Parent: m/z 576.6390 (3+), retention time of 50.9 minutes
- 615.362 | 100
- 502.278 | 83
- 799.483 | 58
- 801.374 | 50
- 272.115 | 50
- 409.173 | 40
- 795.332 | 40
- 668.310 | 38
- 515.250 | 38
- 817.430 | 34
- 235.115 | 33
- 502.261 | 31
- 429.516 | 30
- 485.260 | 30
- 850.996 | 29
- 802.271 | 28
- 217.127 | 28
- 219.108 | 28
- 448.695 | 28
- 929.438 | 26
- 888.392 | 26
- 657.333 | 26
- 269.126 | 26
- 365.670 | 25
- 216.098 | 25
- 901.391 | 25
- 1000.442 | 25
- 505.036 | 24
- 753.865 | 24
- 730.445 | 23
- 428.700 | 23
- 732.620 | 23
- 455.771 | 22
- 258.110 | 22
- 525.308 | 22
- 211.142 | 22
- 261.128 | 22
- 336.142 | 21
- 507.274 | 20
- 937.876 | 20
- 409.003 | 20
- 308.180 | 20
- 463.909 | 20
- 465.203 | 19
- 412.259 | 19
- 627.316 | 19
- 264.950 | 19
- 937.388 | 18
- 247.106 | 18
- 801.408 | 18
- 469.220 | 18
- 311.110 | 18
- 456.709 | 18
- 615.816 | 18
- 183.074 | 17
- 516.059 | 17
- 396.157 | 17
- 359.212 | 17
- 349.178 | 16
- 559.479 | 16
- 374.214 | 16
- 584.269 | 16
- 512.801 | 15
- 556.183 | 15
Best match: VSAQESQAQAILQQAR 85%
Mods: none
Formula: C71H122N24O26
Error: -0.6 ppm
Intensity explained: 24%
Protein match: Collagen alpha-1(V) chain (Col5a1, O88207)
Precursor neutral mass: 1726.895 Da
Labelled peaks:
308.180 y5++
374.214 y3
502.278 y4
515.250 b5
584.269 b6-H2O
615.362 y5
799.483 y7
801.374 b8
929.438 b9

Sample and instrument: In terms of species, the sample is from Mus musculus. Peptides were generated by digestion with trypsin. MS/MS acquired on impact II.